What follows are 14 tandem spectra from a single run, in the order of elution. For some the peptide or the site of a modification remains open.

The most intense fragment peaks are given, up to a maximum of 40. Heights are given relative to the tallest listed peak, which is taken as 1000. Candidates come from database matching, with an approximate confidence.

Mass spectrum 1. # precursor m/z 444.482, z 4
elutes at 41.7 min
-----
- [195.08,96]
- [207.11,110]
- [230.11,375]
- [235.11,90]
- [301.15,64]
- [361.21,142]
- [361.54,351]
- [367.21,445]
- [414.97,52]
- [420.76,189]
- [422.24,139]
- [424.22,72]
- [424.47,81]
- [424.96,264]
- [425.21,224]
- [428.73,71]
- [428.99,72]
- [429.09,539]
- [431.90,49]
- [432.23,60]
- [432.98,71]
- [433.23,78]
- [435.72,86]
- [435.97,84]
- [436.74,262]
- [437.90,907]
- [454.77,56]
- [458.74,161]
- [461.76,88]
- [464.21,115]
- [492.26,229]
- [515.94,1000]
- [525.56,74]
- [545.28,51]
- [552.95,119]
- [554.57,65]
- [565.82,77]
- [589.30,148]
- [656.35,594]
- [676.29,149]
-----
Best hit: TQAYPDQKPGTS[+27.9949]GLRK
Estimated probability: 25%
Runners-up: TQAYPDQKPGT[+27.9949]SGLRK, probability 15%
Same sequence; the site is what is uncertain.
Peak identities (first sequence): 207.11 -> internal AY-28, 230.11 -> b2, 235.11 -> internal AY, 301.15 -> b3, 367.21 -> y10^3, 422.24 -> y8^2, 437.90 -> y12^3, 464.21 -> b4, 492.26 -> y13^3, 515.94 -> y14^3, 656.35 -> y12^2, 676.29 -> b6

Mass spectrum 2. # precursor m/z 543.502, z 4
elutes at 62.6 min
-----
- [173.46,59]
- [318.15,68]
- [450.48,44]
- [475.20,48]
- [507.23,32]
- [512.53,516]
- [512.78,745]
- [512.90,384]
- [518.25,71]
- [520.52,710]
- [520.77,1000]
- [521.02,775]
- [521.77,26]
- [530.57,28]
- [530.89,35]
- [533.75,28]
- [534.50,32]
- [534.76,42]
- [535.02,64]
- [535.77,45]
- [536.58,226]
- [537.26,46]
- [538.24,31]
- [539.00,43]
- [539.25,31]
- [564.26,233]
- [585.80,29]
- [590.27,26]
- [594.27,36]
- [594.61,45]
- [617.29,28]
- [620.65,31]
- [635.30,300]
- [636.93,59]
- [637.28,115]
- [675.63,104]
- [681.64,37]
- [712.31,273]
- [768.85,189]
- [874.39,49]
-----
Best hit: HAEQERDELADEIAN[+0.9840]SASGK
Estimated probability: 30%
Peak identities: 318.15 -> y7^2, 475.20 -> b12^3, 512.90 -> b13^3, 536.58 -> b14^3, 539.00 -> p-18^4, 564.26 -> y6, 590.27 -> b10^2, 617.29 -> y7-18, 635.30 -> y7, 675.63 -> b19^3, 712.31 -> b12^2, 768.85 -> b13^2

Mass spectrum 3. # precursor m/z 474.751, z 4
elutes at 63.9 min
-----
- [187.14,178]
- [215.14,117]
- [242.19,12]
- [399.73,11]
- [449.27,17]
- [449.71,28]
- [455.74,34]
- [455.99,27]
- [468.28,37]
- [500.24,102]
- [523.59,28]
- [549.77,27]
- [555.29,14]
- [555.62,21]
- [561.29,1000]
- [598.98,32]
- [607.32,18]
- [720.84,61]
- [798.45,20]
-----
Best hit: TLLKPNMVTPGHAC[+57.0215]TQK
Estimated probability: 90%
Cleavages seen: 6 of 16
Peak identities: 187.14 -> a2, 215.14 -> b2, 242.19 -> internal LK, 399.73 -> b7^2, 449.27 -> b8^2, 500.24 -> y9^2, 523.59 -> y14^3, 549.77 -> y10^2, 561.29 -> y15^3, 598.98 -> y16^3, 720.84 -> y13^2, 798.45 -> b7

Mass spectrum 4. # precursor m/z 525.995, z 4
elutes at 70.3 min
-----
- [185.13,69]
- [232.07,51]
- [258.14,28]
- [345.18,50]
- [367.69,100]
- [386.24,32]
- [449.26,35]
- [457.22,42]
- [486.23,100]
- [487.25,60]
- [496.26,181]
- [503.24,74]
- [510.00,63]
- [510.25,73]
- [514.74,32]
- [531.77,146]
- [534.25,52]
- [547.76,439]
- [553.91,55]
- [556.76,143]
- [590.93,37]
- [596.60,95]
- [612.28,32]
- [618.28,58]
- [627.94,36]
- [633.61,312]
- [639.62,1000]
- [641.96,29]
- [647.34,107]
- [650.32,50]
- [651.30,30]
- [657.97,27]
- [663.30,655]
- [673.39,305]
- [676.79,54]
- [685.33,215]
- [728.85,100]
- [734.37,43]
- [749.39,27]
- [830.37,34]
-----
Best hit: LAEQAERYDEM[+15.9949]VES[+27.9949]MKK
Estimated probability: 35%
Peak identities: 185.13 -> b2, 510.00 -> p-64^4, 510.25 -> p-64^4 isotope, 553.91 -> y13^3, 596.60 -> y14^3, 639.62 -> y15^3, 650.32 -> y5, 663.30 -> y16^3, 676.79 -> b11^2, 749.39 -> y6, 830.37 -> y13^2

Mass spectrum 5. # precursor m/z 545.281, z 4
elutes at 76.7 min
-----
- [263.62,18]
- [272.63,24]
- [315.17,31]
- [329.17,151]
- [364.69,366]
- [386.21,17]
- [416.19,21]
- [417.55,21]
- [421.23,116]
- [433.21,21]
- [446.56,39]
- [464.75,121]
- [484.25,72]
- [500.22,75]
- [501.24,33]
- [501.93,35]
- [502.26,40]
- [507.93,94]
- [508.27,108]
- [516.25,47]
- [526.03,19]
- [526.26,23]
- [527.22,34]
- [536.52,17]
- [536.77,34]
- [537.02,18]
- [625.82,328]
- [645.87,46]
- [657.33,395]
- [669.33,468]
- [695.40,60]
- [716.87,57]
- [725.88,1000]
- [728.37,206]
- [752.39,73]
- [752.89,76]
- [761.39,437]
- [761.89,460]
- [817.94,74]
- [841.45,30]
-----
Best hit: no reliable match

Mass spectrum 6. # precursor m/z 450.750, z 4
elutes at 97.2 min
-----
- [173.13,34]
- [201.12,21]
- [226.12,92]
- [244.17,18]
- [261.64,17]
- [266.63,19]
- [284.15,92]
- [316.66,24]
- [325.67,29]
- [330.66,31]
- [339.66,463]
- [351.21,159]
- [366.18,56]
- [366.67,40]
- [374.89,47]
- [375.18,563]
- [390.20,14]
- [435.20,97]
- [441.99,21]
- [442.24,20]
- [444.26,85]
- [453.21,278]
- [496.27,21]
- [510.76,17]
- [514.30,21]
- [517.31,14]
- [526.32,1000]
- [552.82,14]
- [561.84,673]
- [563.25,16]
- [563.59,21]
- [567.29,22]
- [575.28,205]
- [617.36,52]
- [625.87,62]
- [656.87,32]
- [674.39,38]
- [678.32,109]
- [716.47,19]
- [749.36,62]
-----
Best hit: HDISPQAPTHFLVIPK
Estimated probability: 90%
Cleavages seen: 7 of 15
Protein: Adenosine 5'-monophosphoramidase HINT1 (Hint1, P70349)
Position in protein: 42-57
Protein's organism: Mus musculus
Peak identities: 173.13 -> internal IS-28, 201.12 -> internal IS, 226.12 -> internal PQ, 244.17 -> y2, 266.63 -> b5-18^2, 330.66 -> b6-18^2, 339.66 -> b6^2, 351.21 -> y9^3, 366.18 -> b3, 366.67 -> b7-17^2, 374.89 -> y10^3, 375.18 -> b7^2, 435.20 -> b4-18, 453.21 -> b4, 517.31 -> y9-18^2, 526.32 -> y9^2, 561.84 -> y10^2, 617.36 -> y11-17^2, 625.87 -> y11^2, 674.39 -> y12^2, 678.32 -> b6, 716.47 -> y6, 749.36 -> b7

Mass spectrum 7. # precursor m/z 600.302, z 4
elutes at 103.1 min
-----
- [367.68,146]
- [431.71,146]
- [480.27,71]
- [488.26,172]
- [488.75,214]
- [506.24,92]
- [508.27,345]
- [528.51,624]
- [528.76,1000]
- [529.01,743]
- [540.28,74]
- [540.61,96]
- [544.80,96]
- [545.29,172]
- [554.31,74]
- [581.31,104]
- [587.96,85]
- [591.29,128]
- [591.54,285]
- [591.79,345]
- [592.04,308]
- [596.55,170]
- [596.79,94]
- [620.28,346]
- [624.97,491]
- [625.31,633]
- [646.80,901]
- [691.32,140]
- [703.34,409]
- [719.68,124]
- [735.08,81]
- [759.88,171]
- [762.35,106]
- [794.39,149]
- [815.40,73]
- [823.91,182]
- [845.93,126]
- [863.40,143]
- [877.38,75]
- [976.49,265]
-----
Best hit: unassigned

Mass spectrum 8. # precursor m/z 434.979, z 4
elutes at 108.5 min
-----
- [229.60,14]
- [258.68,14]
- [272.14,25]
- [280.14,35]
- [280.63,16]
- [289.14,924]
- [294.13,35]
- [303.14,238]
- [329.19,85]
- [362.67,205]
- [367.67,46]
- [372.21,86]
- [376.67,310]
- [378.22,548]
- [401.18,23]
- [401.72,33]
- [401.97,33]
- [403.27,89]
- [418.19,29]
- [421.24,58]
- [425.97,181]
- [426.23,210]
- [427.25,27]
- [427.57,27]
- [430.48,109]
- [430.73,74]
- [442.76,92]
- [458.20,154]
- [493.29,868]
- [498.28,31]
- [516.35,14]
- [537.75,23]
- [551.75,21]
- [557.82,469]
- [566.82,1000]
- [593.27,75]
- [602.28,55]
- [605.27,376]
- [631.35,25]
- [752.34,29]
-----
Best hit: DREGFFTN[-17.0265]GLTLGAKK
Estimated probability: 70%
Peak identities: 229.60 -> b4^2, 258.68 -> y5^2, 272.14 -> b2, 294.13 -> b5-18^2, 303.14 -> b5^2, 329.19 -> y10^3, 367.67 -> b6-18^2, 376.67 -> b6^2, 378.22 -> y11^3, 401.18 -> b3, 403.27 -> y4, 418.19 -> b7-18^2, 430.48 -> p-18^4, 430.73 -> p-17^4, 442.76 -> y9^2, 458.20 -> b4, 493.29 -> y10^2, 516.35 -> y5, 551.75 -> b10-18^2, 557.82 -> y11-18^2, 566.82 -> y11^2, 602.28 -> b11-18^2, 605.27 -> b5, 631.35 -> y12-18^2, 752.34 -> b6

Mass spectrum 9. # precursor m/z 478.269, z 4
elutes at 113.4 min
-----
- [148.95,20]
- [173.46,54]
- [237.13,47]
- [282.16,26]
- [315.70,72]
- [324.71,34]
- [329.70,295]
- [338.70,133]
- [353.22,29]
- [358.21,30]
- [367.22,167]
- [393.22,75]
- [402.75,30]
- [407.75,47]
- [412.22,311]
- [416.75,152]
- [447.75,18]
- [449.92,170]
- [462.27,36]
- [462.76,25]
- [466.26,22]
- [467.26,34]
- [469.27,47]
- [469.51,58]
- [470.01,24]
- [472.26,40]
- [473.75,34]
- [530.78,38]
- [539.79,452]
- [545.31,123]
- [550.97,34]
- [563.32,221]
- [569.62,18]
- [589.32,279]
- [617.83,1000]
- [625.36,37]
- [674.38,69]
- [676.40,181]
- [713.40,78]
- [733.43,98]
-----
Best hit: KYVATLGVEVHPLVFHT
Estimated probability: 90%
Cleavages seen: 6 of 16
Protein: GTP-binding nuclear protein Ran (Ran, P62827)
Position in protein: 38-54
Protein's organism: Mus musculus
Peak identities: 237.13 -> internal VH, 282.16 -> b5^2, 329.70 -> b6-18^2, 338.70 -> b6^2, 358.21 -> b7-18^2, 367.22 -> b7^2, 393.22 -> y10^3, 407.75 -> b8-18^2, 412.22 -> y11^3, 416.75 -> b8^2, 449.92 -> y12^3, 462.27 -> b4, 466.26 -> y8-18^2, 472.26 -> b9-18^2, 530.78 -> y9-18^2, 539.79 -> y9^2, 545.31 -> b5-18, 563.32 -> b5, 589.32 -> y10^2, 617.83 -> y11^2, 674.38 -> y12^2, 676.40 -> b6, 713.40 -> y6, 733.43 -> b7

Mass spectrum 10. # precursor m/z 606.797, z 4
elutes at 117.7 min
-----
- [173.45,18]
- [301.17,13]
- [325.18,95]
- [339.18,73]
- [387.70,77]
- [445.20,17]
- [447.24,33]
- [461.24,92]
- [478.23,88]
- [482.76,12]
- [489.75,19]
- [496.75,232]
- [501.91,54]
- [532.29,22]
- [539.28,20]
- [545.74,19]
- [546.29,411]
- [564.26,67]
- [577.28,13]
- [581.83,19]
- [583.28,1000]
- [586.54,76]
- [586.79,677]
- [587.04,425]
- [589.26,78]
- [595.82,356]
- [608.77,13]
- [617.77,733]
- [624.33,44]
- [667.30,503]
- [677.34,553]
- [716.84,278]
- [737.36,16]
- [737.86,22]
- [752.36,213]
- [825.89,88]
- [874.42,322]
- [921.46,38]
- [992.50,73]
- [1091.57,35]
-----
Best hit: FREMIPFAVVGSDHEYQVN[+0.9840]GK
Estimated probability: 70%
Peak identities: 339.18 -> b5^2, 387.70 -> b6^2, 445.20 -> y12^3, 461.24 -> b7^2, 478.23 -> y13^3, 496.75 -> b8^2, 501.91 -> y14^3, 545.74 -> y9^2, 546.29 -> y5, 564.26 -> b4, 583.28 -> y16^3, 589.26 -> y10^2, 595.82 -> b10^2, 608.77 -> y11-18^2, 617.77 -> y11^2, 624.33 -> b11^2, 667.30 -> y12^2, 677.34 -> b5, 716.84 -> y13^2, 752.36 -> y14^2, 825.89 -> y15^2, 874.42 -> y16^2, 921.46 -> b7, 992.50 -> b8, 1091.57 -> b9

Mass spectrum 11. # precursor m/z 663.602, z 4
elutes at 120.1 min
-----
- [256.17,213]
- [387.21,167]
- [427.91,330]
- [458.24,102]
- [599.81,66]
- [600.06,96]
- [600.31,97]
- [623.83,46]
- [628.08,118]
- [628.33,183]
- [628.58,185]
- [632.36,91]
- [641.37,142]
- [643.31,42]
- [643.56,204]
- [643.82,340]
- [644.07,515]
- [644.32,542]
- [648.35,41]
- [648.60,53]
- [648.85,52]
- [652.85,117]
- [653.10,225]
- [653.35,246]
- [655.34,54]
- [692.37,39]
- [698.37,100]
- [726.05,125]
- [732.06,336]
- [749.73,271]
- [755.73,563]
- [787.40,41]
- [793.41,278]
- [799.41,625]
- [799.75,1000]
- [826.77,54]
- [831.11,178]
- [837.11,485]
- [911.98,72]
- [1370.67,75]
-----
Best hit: [+43.0058]-VLMATNRPDTLDPALMRPGRLDR
Estimated probability: 35%
Peak identities: 256.17 -> b2, 387.21 -> b3, 427.91 -> y11^3, 458.24 -> b4, 599.81 -> y21^4, 600.06 -> y21^4 isotope, 600.31 -> y21^4 2nd isotope, 628.08 -> y22^4, 628.33 -> y22^4 isotope, 628.58 -> y22^4 2nd isotope, 632.36 -> y11-18^2, 641.37 -> y11^2, 732.06 -> y19^3, 755.73 -> y20^3, 799.41 -> y21^3, 799.75 -> y21^3 isotope, 837.11 -> y22^3, 911.98 -> y16^2, 1370.67 -> b12

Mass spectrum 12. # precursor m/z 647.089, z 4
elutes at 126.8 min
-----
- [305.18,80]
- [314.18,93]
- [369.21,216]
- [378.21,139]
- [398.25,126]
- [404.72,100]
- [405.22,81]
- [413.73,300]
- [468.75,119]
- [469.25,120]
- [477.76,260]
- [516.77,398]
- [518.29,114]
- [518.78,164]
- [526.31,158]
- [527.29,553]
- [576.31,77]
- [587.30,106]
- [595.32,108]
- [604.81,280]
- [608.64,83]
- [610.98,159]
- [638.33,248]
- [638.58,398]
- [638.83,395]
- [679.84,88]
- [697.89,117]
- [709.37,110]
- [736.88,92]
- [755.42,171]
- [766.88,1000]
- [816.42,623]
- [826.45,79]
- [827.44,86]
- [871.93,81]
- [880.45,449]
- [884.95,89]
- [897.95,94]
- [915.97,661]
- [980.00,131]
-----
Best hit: RLQQTQAQVDEVVDIMRVN[+0.9840]VDK
Estimated probability: 75%
Peak identities: 305.18 -> b5-18^2, 314.18 -> b5^2, 369.21 -> b6-18^2, 378.21 -> b6^2, 398.25 -> b3, 404.72 -> b7-18^2, 413.73 -> b7^2, 468.75 -> b8-18^2, 469.25 -> b8-18^2 isotope, 477.76 -> b8^2, 518.29 -> b9-18^2, 518.78 -> b9-17^2, 526.31 -> b4, 527.29 -> b9^2, 587.30 -> y15^3, 595.32 -> y10^2, 610.98 -> y16^3, 709.37 -> y12^2, 755.42 -> b6, 766.88 -> y13^2, 816.42 -> y14^2, 826.45 -> b7, 871.93 -> y15-17^2, 880.45 -> y15^2, 915.97 -> y16^2, 980.00 -> y17^2

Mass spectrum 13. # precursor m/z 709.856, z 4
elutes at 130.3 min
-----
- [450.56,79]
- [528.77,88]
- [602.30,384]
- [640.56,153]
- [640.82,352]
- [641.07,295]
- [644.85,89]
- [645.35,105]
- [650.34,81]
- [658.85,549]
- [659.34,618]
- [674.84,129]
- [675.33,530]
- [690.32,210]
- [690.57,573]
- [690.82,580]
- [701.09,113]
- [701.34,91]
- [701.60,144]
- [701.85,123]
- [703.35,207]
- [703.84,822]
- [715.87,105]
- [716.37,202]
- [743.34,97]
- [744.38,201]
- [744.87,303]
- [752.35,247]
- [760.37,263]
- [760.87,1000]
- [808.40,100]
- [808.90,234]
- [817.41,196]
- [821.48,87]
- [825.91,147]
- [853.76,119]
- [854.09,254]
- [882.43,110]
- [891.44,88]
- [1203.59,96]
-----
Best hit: TNRLAELEEFINGPN[+0.9840]NAHIQQVGDR
Estimated probability: 15%
Runners-up: TNRLAELEEFINGPNN[+0.9840]AHIQQVGDR, probability 15%; TNRLAELEEFIN[+0.9840]GPNNAHIQQVGDR, probability 15%
Same sequence; the site is what is uncertain.
Peak identities (first sequence): 450.56 -> y12^3, 528.77 -> b9^2, 602.30 -> b10^2, 650.34 -> b11-17^2, 658.85 -> b11^2, 659.34 -> b11^2 isotope, 675.33 -> y12^2, 703.84 -> y13^2, 715.87 -> b12^2, 744.38 -> b13^2, 744.87 -> b13^2 isotope, 752.35 -> y14-17^2, 760.87 -> y14^2, 808.40 -> y15-18^2, 808.90 -> y15-17^2, 817.41 -> y15^2, 882.43 -> y16-17^2

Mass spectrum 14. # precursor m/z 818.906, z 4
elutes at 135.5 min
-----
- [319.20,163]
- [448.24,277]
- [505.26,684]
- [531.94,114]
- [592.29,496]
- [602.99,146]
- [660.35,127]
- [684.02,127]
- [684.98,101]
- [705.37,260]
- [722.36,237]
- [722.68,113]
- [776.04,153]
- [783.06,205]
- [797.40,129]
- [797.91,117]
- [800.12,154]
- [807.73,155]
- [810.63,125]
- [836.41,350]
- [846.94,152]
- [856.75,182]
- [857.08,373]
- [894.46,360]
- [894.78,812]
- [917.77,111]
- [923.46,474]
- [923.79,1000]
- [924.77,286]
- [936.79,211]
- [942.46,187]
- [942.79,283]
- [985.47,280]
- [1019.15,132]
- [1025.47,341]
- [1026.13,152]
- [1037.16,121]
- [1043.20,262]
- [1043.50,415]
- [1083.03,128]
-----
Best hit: [+43.0058]-KPRPTRAEGSDVANAVLDGADC[+57.0215]IMLSGETAK
Estimated probability: 30%
Peak identities: 319.20 -> y3, 448.24 -> y4, 505.26 -> y5, 531.94 -> b15^3, 592.29 -> y6, 660.35 -> b12-18^2, 705.37 -> y7, 797.40 -> b15^2, 836.41 -> y8, 846.94 -> b16^2, 856.75 -> b24^3, 857.08 -> b24^3 isotope, 894.46 -> b25^3, 917.77 -> y27^3, 923.46 -> b26^3, 923.79 -> b26^3 isotope, 942.46 -> b27^3, 985.47 -> b28^3, 1019.15 -> b29^3

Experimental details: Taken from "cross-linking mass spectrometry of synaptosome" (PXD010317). Organism(s): Mus musculus. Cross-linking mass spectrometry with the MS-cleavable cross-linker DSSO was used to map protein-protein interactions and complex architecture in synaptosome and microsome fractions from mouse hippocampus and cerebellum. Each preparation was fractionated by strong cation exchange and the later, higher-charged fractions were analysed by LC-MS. Sample details: run type: fraction series; strain: C57BL/6; material: hippocampus; extract: synaptosome fraction; treatment: DSSO cross-linking; fraction: SCX fraction 18. Cleaved with trypsin. Instrument: LTQ Orbitrap Elite, CID.